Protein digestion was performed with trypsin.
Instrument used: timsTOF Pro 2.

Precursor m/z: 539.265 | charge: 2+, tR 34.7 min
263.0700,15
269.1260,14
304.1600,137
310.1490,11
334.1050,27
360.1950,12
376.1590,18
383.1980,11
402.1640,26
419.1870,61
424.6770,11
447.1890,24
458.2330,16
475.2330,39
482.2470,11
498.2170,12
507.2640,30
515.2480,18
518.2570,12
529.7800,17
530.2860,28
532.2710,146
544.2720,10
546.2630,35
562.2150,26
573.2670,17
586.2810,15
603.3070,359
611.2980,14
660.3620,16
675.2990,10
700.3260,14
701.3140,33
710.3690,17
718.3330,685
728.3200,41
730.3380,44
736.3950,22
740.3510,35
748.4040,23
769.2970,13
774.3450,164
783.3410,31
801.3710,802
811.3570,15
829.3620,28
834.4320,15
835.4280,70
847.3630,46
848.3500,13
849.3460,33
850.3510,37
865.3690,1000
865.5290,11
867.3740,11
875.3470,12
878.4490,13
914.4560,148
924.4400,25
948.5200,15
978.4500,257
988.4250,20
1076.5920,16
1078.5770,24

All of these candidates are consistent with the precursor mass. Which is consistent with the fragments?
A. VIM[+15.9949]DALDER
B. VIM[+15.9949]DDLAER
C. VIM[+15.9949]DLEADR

Final answer: A, VIM[+15.9949]DALDER. b and y ions matched to peaks: 9 for A, 6 for B and 5 for C.

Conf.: 99%
Ion assignments: 865.3690 (y7+) | 801.3710 (y7-CH4SO+) | 718.3330 (y6+) | 603.3070 (y5+) | 978.4500 (y8+) | 914.4560 (y8-CH4SO+) | 532.2710 (y4+) | 304.1600 (y2+) | 419.1870 (y3+) | 847.3630 (y7-H2O+) | 546.2630 (b5+) | 701.3140 (y6-NH3+) | 507.2640 (p-CH4SO++) | 334.1050 (internal M[+15.9949]DA) | 402.1640 (y3-NH3+) | 447.1890 (internal IM[+15.9949]DA) | 515.2480 (y4-NH3+) | 710.3690 (b7-CH4SO+) | 586.2810 (y5-NH3+) | 263.0700 (internal M[+15.9949]D) | 700.3260 (y6-H2O+) | 848.3500 (y7-NH3+) | 360.1950 (b3+) | 424.6770 (y7-NH3++)